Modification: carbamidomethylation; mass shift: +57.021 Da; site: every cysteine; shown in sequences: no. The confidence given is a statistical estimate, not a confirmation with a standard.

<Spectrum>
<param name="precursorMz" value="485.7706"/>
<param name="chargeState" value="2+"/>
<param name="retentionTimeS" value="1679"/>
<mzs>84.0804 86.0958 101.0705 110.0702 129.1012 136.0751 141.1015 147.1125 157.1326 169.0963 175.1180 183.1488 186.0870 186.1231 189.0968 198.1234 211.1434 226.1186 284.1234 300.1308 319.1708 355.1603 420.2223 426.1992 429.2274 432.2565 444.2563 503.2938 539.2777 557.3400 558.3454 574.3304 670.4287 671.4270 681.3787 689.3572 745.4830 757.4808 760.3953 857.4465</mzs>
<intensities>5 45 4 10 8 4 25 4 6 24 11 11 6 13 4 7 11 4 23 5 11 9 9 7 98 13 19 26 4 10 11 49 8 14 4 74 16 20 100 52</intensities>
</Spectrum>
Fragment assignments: [(175.1180, "y1 +R"), (319.1708, "y3 +GS"), (432.2565, "y4 +L"), (503.2938, "y5 +A"), (574.3304, "y6 +A"), (689.3572, "y7 +D"), (760.3953, "y8 +A"), (857.4465, "y9 +P"), (429.2274, "y9++"), (211.1434, "b2 +IP"), (539.2777, "b6"), (420.2223, "y9-H2O++"), (183.1488, "a2"), (141.1015, "internal PA-CO"), (169.0963, "internal PA"), (284.1234, "internal PAD"), (355.1603, "internal PADA"), (426.1992, "internal PADAA"), (86.0958, "imm L/I")]
Top candidate: IPADAALGSR 99%
Mods: none
Mass error: +2.4 ppm
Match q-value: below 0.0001
From protein: Bacterial alpha-2-macroglobulin MG10 domain-containing protein (TGME49_215910, A0A125YHY7)
Protein positions: 1095-1104
Observed mass: 969.527 Da
Residues whose order the peaks leave open: G8-S9

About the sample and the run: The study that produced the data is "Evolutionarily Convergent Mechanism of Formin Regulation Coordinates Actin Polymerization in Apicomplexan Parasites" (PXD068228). The sample derives from Toxoplasma gondii ME49. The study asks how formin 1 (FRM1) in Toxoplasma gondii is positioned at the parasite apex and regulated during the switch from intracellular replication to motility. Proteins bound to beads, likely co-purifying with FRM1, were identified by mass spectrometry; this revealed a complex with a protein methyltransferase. Experimental condition: strain: ME49; extract: in-gel tryptic digest. Proteins were cut into peptides with trypsin. The mass spectrometer used for acquisition was Orbitrap Eclipse.